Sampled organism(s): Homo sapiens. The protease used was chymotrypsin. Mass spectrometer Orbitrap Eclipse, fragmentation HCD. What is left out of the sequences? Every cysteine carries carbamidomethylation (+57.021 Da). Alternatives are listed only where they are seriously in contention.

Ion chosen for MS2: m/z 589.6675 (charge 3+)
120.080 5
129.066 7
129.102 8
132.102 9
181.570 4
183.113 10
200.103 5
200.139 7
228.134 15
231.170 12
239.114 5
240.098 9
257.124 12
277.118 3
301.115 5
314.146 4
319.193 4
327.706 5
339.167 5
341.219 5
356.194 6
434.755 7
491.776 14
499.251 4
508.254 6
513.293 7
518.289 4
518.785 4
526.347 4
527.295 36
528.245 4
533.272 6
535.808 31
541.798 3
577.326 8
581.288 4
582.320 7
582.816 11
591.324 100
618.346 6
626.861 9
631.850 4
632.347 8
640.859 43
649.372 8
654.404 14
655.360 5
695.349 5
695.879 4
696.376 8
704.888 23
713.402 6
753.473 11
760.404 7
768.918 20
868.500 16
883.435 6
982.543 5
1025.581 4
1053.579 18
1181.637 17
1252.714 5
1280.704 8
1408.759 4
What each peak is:
132.10	y1
231.17	y2
526.35	b5
654.40	b6
327.71	b6(2+)
753.47	b7
868.50	b8
434.76	b8(2+)
982.54	b10
491.78	b10(2+)
1053.58	b11
527.30	b11(2+)
1181.64	b12
591.32	b12(2+)
1280.70	b13
640.86	b13(2+)
1408.76	b14
704.89	b14(2+)
768.92	b15(2+)
341.22	y3-H2O
319.19	b6-NH3(2+)
518.29	b11-H2O(2+)
518.79	b11-NH3(2+)
582.32	b12-H2O(2+)
582.82	b12-NH3(2+)
631.85	b13-H2O(2+)
632.35	b13-NH3(2+)
695.88	b14-H2O(2+)
696.38	b14-NH3(2+)
760.40	b15-NH3(2+)
1025.58	a11
1252.71	a13
129.07	internal GA
200.10	internal AQ
200.14	internal QV-CO
228.13	internal QV
257.12	internal QQ
301.12	internal DGGA
314.15	internal GGAQ
356.19	internal QVQ
Ranked matches:
1. KRVAAQVDGGAQVQQVL (99%)
Mods: none; Calculated monoisotopic mass: 1765.9799 Da; Backbone bonds with an ion: 11 of 16; Measured neutral mass: 1765.981 Da; Cleavage: one end was not made by the enzyme